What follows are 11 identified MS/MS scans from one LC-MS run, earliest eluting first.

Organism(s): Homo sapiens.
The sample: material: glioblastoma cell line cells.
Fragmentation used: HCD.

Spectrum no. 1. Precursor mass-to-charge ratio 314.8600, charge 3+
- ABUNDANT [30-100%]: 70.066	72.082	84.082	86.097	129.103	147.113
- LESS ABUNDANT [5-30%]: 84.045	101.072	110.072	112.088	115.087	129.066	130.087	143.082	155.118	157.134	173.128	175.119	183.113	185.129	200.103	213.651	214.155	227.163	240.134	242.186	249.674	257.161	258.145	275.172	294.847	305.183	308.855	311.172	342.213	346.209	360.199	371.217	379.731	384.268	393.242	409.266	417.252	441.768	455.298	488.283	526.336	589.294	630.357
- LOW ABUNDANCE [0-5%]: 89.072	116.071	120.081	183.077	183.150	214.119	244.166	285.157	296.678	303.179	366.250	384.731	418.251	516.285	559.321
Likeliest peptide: ALKAAAAAQK [very likely]
Bonds covered: 8 of 9
Annotated peaks:
- 147.113: y1
- 275.172: y2
- 346.209: y3
- 488.283: y5
- 559.321: y6
- 630.357: y7
- 379.731: y8^2
- 185.129: b2
- 455.298: b5
- 526.336: b6
- 129.103: y1-H2O
- 130.087: y1-NH3
- 257.161: y2-H2O
- 258.145: y2-NH3
- 371.217: y8-NH3^2
- 366.250: b4-H2O
- 157.134: a2
- 214.119: internal AAA
- 285.157: internal AAAA
- 342.213: internal KAAA
- 84.045: Imm-Q-NH3
- 84.082: Imm-K-NH3
- 86.097: Imm-L/I
- 101.072: Imm-Q

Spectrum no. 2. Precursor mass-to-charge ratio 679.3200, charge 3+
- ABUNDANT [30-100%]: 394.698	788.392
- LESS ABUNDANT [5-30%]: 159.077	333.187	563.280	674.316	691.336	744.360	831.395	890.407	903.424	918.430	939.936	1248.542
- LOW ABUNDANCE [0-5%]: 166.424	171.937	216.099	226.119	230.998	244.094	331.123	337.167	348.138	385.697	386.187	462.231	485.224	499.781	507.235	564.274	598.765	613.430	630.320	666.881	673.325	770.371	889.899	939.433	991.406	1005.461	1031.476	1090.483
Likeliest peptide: SAVSRENSSSQDPQTEGTR [near certain]
Bonds covered: 13 of 18
Annotated peaks:
- 333.187: y3
- 462.231: y4
- 563.280: y5
- 691.336: y6
- 788.392: y7
- 394.698: y7^2
- 903.424: y8
- 1031.476: y9
- 889.899: y16^2
- 939.433: y17^2
- 159.077: b2
- 630.320: b6
- 744.360: b7
- 831.395: b8
- 918.430: b9
- 1005.461: b10
- 1248.542: b12
- 673.325: y6-H2O
- 674.316: y6-NH3
- 337.167: y6-H2O^2
- 770.371: y7-H2O
- 385.697: y7-H2O^2
- 386.187: y7-NH3^2
- 507.235: y9-H2O^2
- 216.099: internal SQ
- 226.119: internal PQ
- 244.094: internal EN
- 331.123: internal ENS
- 890.407: y16^2 isotope
- 939.936: y17^2 isotope

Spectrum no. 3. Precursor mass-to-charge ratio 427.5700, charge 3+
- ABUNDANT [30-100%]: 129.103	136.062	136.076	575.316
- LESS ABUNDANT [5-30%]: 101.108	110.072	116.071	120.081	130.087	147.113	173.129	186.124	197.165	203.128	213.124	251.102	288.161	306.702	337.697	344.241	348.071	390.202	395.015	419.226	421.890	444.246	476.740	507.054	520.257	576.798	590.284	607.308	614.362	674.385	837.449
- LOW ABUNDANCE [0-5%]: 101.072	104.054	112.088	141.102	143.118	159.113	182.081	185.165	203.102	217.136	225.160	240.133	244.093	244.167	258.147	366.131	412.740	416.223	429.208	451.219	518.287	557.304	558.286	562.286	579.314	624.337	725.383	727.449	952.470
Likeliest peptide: KLSDYVGKNEK [near certain]
Bonds covered: 9 of 10
Annotated peaks:
- 147.113: y1
- 390.202: y3
- 518.287: y4
- 575.316: y5
- 288.161: y5^2
- 674.385: y6
- 337.697: y6^2
- 837.449: y7
- 419.226: y7^2
- 952.470: y8
- 476.740: y8^2
- 520.257: y9^2
- 576.798: y10^2
- 444.246: b4
- 607.308: b5
- 129.103: y1-H2O
- 130.087: y1-NH3
- 258.147: y2-H2O
- 557.304: y5-H2O
- 558.286: y5-NH3
- 225.160: b2-NH3
- 590.284: b5-NH3
- 101.108: a1
- 579.314: a5
- 421.890: parent-NH3^3
- 186.124: internal GK
- 244.093: internal NE
- 366.131: internal SDY
- 429.208: internal GKNE
- 136.076: Imm-Y

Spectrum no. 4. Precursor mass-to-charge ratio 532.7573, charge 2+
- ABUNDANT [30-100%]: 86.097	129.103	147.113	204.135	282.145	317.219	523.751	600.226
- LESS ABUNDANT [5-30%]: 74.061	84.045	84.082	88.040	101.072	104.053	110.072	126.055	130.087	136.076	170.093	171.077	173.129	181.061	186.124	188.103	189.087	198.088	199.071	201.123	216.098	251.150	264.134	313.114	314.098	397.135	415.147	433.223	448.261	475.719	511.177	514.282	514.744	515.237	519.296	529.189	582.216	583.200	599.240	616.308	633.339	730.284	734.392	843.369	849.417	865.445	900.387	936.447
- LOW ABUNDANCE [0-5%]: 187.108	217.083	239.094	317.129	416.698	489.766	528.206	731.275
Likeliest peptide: QSDTNAMLGK [near certain]
Bonds covered: 9 of 9
Annotated peaks:
- 147.113: y1
- 204.135: y2
- 317.219: y3
- 448.261: y4
- 519.296: y5
- 633.339: y6
- 734.392: y7
- 849.417: y8
- 936.447: y9
- 216.098: b2
- 129.103: y1-H2O
- 130.087: y1-NH3
- 186.124: y2-H2O
- 187.108: y2-NH3
- 616.308: y6-NH3
- 416.698: y8-NH3^2
- 198.088: b2-H2O
- 199.071: b2-NH3
- 313.114: b3-H2O
- 314.098: b3-NH3
- 415.147: b4-NH3
- 528.206: b5-H2O
- 529.189: b5-NH3
- 599.240: b6-H2O
- 600.226: b6-NH3
- 730.284: b7-H2O
- 843.369: b8-H2O
- 900.387: b9-H2O
- 101.072: a1
- 188.103: a2
- 523.751: parent-H2O^2
- 189.087: internal DT-CO
- 217.083: internal DT
- 317.129: internal NAM
- 74.061: Imm-T
- 84.045: Imm-Q-NH3
- 84.082: Imm-K-NH3
- 86.097: Imm-L/I
- 88.040: Imm-D
- 104.053: Imm-M

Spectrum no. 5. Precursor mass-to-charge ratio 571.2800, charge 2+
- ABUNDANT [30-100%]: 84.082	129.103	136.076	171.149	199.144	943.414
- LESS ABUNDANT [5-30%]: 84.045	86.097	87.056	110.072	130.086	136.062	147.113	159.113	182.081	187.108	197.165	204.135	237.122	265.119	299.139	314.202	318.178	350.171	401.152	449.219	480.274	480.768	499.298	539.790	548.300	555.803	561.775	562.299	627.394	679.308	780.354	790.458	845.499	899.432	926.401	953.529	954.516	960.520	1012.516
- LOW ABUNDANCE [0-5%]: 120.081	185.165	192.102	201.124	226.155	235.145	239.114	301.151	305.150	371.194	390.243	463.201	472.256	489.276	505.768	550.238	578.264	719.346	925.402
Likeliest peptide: VVYTTEMNGK [very likely]
Bonds covered: 8 of 9
Annotated peaks:
- 147.113: y1
- 204.135: y2
- 318.178: y3
- 449.219: y4
- 578.264: y5
- 679.308: y6
- 780.354: y7
- 943.414: y8
- 199.144: b2
- 129.103: y1-H2O
- 130.086: y1-NH3
- 187.108: y2-NH3
- 301.151: y3-NH3
- 925.402: y8-H2O
- 926.401: y8-NH3
- 171.149: a2
- 237.122: internal YT-CO
- 265.119: internal YT
- 84.045: Imm-E-H2O
- 84.082: Imm-K-NH3
- 87.056: Imm-N
- 136.076: Imm-Y

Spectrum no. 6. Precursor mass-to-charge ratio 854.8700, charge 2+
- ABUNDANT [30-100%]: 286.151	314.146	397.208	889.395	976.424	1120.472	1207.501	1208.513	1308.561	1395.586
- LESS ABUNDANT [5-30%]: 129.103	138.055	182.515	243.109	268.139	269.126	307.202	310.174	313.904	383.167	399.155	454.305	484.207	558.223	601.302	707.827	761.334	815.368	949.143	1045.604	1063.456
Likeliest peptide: GGAGASTSGSSGAC(+57.02)GFSYK [near certain]
Bonds covered: 12 of 18
Annotated peaks:
- 310.174: y2
- 397.208: y3
- 601.302: y5
- 761.334: y6
- 889.395: y8
- 976.424: y9
- 1063.456: y10
- 1120.472: y11
- 1207.501: y12
- 1308.561: y13
- 1395.586: y14
- 243.109: b4
- 314.146: b5
- 129.103: y1-H2O
- 383.167: b6-H2O
- 484.207: b7-H2O
- 286.151: a5
- 1208.513: y12 isotope

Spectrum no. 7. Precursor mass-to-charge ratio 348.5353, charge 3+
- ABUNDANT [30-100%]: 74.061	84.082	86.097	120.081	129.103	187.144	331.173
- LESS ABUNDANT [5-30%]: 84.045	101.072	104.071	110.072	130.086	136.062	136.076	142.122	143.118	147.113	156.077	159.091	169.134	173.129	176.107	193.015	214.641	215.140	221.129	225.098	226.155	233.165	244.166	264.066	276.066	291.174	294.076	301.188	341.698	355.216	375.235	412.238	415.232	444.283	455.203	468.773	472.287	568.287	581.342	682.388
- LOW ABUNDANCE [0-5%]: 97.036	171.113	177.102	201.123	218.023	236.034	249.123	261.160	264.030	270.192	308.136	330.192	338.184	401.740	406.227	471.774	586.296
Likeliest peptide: TLFTHSLPK [near certain]
Bonds covered: 7 of 8
Annotated peaks:
- 147.113: y1
- 74.061: y1^2
- 244.166: y2
- 444.283: y4
- 581.342: y5
- 291.174: y5^2
- 682.388: y6
- 341.698: y6^2
- 415.232: y7^2
- 471.774: y8^2
- 215.140: b2
- 129.103: y1-H2O
- 130.086: y1-NH3
- 226.155: y2-H2O
- 406.227: y7-H2O^2
- 187.144: a2
- 173.129: internal SL-CO
- 201.123: internal SL
- 221.129: internal FT-CO
- 225.098: internal HS
- 233.165: internal LF-CO
- 249.123: internal FT
- 261.160: internal LF
- 338.184: internal HSL
- 84.082: Imm-K-NH3
- 86.097: Imm-L/I
- 110.072: Imm-H
- 120.081: Imm-F

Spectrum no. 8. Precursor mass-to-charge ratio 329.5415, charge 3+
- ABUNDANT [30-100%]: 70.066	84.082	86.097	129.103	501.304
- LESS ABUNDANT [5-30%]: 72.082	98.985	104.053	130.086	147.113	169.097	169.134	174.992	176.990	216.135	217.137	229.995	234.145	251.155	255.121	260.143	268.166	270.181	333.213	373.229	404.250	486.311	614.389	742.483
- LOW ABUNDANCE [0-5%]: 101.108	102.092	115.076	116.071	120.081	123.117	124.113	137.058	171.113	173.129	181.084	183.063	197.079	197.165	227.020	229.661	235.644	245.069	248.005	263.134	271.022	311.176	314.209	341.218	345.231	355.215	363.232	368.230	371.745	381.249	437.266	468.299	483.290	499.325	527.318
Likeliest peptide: LMKLPAVSK [near certain]
Bonds covered: 8 of 8
Annotated peaks:
- 147.113: y1
- 234.145: y2
- 333.213: y3
- 404.250: y4
- 501.304: y5
- 251.155: y5^2
- 614.389: y6
- 742.483: y7
- 371.745: y7^2
- 437.266: y8^2
- 373.229: b3
- 486.311: b4
- 129.103: y1-H2O
- 130.086: y1-NH3
- 216.135: y2-H2O
- 483.290: y5-H2O
- 363.232: y7-NH3^2
- 355.215: b3-H2O
- 468.299: b4-H2O
- 368.230: b7-H2O^2
- 217.137: a2
- 345.231: a3
- 169.097: internal PA
- 171.113: internal AV
- 260.143: internal MK
- 268.166: internal PAV
- 381.249: internal LPAV
- 70.066: Imm-P
- 72.082: Imm-V
- 84.082: Imm-K-NH3
- 86.097: Imm-L/I
- 101.108: Imm-K
- 104.053: Imm-M

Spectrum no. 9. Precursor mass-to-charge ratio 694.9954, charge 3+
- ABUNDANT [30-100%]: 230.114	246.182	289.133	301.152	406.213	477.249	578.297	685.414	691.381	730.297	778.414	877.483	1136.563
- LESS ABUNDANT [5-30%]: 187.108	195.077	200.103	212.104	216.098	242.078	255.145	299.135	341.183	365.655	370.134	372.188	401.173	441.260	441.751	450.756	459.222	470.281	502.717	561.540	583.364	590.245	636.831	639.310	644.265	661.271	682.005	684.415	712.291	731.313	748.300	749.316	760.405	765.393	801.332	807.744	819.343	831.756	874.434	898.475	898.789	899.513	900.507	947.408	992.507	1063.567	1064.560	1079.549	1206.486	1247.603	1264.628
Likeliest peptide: TQAASSDSAQGSDVSLTAC(+57.02)KV [near certain]
Bonds covered: 15 of 20
Annotated peaks:
- 246.182: y2
- 406.213: y3
- 477.249: y4
- 578.297: y5
- 691.381: y6
- 778.414: y7
- 877.483: y8
- 992.507: y9
- 1079.549: y10
- 1136.563: y11
- 1264.628: y12
- 230.114: b2
- 301.152: b3
- 372.188: b4
- 459.222: b5
- 819.343: b9
- 947.408: b10
- 1206.486: b13
- 760.405: y7-H2O
- 1247.603: y12-NH3
- 212.104: b2-H2O
- 730.297: b8-H2O
- 801.332: b9-H2O
- 187.108: internal VS
- 200.103: internal QA
- 289.133: internal C(+57.02)K

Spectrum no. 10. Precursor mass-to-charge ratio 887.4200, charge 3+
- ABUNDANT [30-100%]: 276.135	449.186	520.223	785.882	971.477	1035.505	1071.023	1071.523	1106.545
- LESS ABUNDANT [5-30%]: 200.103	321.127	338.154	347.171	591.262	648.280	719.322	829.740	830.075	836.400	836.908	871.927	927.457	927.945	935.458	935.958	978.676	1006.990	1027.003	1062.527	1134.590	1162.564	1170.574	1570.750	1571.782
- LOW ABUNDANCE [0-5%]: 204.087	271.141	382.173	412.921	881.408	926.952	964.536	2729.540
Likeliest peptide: (+42.01)-MFQAAGAAQATPSHDAKGGGSSTVQRS [very likely]
Bonds covered: 13 of 26
Annotated peaks:
- 935.458: y10
- 1134.590: y12
- 1570.750: y16
- 785.882: y16^2
- 836.400: y17^2
- 871.927: y18^2
- 935.958: y19^2
- 971.477: y20^2
- 1006.990: y21^2
- 1035.505: y22^2
- 1071.023: y23^2
- 1106.545: y24^2
- 1170.574: y25^2
- 829.740: y26^3
- 321.127: b2
- 449.186: b3
- 520.223: b4
- 591.262: b5
- 648.280: b6
- 719.322: b7
- 926.952: y19-H2O^2
- 1027.003: y22-NH3^2
- 200.103: internal QA
- 271.141: internal QAA
- 276.135: internal FQ
- 347.171: internal FQA
- 836.908: y17^2 isotope
- 927.457: y19-H2O^2 isotope
- 1071.523: y23^2 isotope

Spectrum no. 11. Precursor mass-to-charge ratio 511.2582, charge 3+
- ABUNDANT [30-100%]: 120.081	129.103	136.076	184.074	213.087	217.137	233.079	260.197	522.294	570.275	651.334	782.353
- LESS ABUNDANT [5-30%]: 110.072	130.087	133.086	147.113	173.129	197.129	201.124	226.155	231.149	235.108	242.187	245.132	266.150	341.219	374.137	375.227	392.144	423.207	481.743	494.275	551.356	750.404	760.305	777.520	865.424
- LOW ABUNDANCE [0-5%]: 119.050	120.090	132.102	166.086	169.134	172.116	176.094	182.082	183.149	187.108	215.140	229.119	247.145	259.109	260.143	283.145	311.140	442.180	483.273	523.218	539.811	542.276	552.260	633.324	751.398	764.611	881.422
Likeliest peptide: KMYFPDVEFDIK [near certain]
Bonds covered: 10 of 11
Annotated peaks:
- 147.113: y1
- 260.197: y2
- 375.227: y3
- 522.294: y4
- 651.334: y5
- 750.404: y6
- 865.424: y7
- 481.743: y8^2
- 260.143: b2
- 423.207: b3
- 570.275: b4
- 782.353: b6
- 881.422: b7
- 129.103: y1-H2O
- 130.087: y1-NH3
- 242.187: y2-H2O
- 633.324: y5-H2O
- 552.260: b4-H2O
- 542.276: a4
- 201.124: internal VE-CO
- 213.087: internal PD
- 229.119: internal VE
- 283.145: internal YF-CO
- 311.140: internal YF
- 374.137: internal EFD-H2O
- 392.144: internal EFD
- 442.180: internal MYF
- 523.218: internal YFPD
- 120.081: Imm-F
- 136.076: Imm-Y